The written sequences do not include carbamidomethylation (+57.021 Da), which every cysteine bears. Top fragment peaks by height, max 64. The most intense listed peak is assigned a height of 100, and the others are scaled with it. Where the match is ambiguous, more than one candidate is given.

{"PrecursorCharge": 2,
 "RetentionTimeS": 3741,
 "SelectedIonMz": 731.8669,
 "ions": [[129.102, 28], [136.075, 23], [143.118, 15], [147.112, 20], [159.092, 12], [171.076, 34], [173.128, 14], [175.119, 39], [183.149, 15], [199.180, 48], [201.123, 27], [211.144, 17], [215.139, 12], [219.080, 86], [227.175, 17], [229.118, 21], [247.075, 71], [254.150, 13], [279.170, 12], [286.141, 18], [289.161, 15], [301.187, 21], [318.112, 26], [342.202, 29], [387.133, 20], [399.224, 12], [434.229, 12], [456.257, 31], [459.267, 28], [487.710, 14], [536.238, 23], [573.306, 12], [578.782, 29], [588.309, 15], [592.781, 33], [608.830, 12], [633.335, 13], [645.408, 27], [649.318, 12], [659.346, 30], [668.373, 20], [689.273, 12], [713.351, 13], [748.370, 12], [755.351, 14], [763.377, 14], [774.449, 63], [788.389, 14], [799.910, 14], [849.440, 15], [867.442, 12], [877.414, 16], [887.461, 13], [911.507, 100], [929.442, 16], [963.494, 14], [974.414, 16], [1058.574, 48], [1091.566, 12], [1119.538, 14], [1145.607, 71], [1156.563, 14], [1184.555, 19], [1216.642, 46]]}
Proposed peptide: DMASFHERPIIF
Est. probability: 99%
Modifications: none
Formula: C67H99N17O18S
Calculated monoisotopic mass: 1461.7075 Da
Precursor mass error: +8.0 ppm
Share of listed intensity explained: 56%
Bond coverage: 10 of 11
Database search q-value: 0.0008
Protein match: Malic enzyme (ME3, A0A6J2BW25)
Protein positions: 428-439
Taxon: Zalophus californianus
Neutral mass: 1461.719 Da
Matched peaks:
183.149  int PI-CO
199.180  int II-CO
211.144  int PI
219.080  a2
227.175  int II
247.075  b2
279.170  y2
318.112  b3
387.133  b4-H2O
456.257  y7 2+
487.710  b8 2+
536.238  b9 2+
573.306  y9 2+
592.781  b10 2+
608.830  y10 2+
645.408  y5
649.318  b11 2+
689.273  b6
774.449  y6
911.507  y7
974.414  b8
1058.574  y8
1145.607  y9
1156.563  a10
1184.555  b10
1216.642  y10

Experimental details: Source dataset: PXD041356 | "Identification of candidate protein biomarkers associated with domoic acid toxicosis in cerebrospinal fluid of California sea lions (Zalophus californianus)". The specimen is from Zalophus californianus. Proteolysis was carried out with trypsin. Instrument | Orbitrap Fusion Lumos.